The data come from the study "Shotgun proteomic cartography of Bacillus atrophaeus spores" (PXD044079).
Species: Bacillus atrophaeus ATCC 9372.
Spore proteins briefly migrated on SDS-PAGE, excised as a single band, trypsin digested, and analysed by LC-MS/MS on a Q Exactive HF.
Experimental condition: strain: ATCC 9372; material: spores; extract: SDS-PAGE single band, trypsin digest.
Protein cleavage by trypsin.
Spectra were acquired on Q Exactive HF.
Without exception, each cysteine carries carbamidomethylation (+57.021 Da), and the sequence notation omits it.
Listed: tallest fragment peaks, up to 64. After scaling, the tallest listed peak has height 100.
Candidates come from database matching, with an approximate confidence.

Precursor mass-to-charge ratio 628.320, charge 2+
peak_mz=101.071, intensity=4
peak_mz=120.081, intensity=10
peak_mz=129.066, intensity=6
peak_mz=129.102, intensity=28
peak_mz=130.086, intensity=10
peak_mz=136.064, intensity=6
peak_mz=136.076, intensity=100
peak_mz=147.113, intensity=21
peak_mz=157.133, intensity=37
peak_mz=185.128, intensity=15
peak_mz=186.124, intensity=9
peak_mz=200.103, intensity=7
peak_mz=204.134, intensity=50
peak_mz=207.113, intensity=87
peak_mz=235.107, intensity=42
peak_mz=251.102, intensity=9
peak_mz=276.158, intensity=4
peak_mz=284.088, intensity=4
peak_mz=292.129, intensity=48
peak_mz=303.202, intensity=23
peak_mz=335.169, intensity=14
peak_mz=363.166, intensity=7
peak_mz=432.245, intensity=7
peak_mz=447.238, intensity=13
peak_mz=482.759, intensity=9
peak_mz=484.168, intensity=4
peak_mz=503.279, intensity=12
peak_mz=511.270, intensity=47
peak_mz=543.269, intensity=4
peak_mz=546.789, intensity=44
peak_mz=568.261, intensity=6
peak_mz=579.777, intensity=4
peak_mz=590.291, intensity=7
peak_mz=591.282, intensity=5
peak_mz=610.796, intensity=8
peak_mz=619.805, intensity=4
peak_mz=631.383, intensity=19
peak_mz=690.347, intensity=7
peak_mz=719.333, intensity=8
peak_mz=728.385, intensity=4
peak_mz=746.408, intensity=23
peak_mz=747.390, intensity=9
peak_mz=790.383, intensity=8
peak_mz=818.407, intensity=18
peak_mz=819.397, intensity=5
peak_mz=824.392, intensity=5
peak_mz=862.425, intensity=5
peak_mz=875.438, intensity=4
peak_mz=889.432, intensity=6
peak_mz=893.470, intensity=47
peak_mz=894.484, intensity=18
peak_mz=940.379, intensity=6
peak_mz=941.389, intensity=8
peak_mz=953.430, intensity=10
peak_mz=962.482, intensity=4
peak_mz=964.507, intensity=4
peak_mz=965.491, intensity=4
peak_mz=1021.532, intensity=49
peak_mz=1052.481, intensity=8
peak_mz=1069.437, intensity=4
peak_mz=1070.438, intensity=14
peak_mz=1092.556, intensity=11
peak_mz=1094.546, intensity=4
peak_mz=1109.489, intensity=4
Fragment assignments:
mz,ion
101.071,internal AG-CO
120.081,immonium F
129.066,internal AG
129.102,y1-H2O
130.086,y1-NH3
136.076,immonium Y
147.113,y1
186.124,y2-H2O
200.103,internal AGA
204.134,y2
207.113,a2
235.107,b2
292.129,b3
303.202,y3
335.169,a4
363.166,b4
432.245,y4
447.238,y8++
482.759,y9++
503.279,y5
511.270,y10++
546.789,y11++
619.805,parent-NH3++
631.383,y6
728.385,y7-H2O
746.408,y7
824.392,b8
893.470,y8
953.430,b9
964.507,y9
1021.532,y10
1092.556,y11
Match: YAGAFDKAEVGK
Confidence: 99%
PTMs: none
Theoretical neutral mass: 1254.6245 Da
Explained intensity: 75%
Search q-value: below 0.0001
Protein match: Lipoprotein (BATR1942_13620, A0ABN3ZDF2)